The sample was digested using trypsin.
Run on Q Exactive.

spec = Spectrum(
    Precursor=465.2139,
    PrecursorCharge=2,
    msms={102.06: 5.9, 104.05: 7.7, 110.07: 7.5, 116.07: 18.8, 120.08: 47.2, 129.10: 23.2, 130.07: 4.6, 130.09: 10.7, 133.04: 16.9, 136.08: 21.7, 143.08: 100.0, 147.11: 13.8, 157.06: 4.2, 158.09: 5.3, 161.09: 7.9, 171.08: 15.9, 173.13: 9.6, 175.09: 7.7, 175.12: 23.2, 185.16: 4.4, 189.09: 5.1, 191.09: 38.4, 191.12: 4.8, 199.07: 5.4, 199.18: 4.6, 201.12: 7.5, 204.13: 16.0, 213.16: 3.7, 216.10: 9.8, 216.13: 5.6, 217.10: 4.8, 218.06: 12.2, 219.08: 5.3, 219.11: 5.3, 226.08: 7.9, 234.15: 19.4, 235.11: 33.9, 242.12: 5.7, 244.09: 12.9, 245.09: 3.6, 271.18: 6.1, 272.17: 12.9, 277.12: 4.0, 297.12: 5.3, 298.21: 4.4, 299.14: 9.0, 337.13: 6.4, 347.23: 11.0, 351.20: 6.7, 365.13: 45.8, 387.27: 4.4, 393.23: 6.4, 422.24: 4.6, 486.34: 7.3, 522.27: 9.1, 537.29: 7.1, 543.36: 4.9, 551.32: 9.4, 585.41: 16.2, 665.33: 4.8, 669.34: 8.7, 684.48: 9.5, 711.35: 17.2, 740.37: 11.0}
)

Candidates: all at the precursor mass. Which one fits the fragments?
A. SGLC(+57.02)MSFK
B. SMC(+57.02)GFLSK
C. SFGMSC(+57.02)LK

B, SMC(+57.02)GFLSK.

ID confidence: secure
What each peak is: F immonium (120.08), int(C(+57.02)GF) (365.13), a2 (191.09), y1-H2O (129.10), y2 (234.15), y6 (711.35), C(cam) immonium (133.04), y1 (147.11), y3 (347.23), y1-NH3 (130.09), y5 (551.32), M immonium (104.05), y2-H2O (216.13), b2 (219.08)